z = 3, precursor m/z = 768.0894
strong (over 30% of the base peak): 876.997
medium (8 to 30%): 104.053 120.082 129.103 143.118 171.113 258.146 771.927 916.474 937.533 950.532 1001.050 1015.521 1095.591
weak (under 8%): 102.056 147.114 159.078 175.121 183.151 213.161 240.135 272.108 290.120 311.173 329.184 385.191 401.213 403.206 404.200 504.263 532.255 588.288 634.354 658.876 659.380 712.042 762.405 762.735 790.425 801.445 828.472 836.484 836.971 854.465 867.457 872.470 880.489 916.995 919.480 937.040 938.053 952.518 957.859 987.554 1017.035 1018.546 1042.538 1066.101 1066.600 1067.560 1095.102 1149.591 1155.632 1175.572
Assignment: LGMTFPLPQGLIRQ[Deamidated]FAAGVER
P(correct): 65%
Lower-ranked matches: LGMTFPLPQ[Deamidated]GLIRQFAAGVER 25%
Source protein: Indolepyruvate oxidoreductase subunit IorA (SAMN02745219_02830, A0A1M6KAT7) | Position in protein: 253-273 | Neutral mass: 2301.246 Da
Fragment annotation for the leading candidate:
E immonium 102.056
M immonium 104.053
F immonium 120.082
a(2) 143.118
b(2) 171.113
y(1) 175.121
int GMT-H2O 272.108
int GMT 290.120
b(4)-H2O 385.191
b(4) 403.206
int RQ[Deamidated]FA 504.263
b(5)-H2O 532.255
y(12)²⁺ 659.380
prec-NH3³⁺ 762.405
prec-NH3³⁺ M+1 762.735
y(14)²⁺ 771.927
y(15)²⁺ 828.472
y(16)²⁺ 876.997
y(17)²⁺ 950.532
y(18)²⁺ 1001.050
b(10) 1042.538
y(20)²⁺ 1095.102
b(11) 1155.632

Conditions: The material is from Desulfofundulus sp. TPOSR. Conditions of this sample: strain: TPOSR (DSM 110707); genome: GCF_011393055.1; material: cells; treatment: lactate (20 mM) as electron donor; time: mid-exponential phase. Digest: trypsin. Setup: Orbitrap Exploris 480, HCD.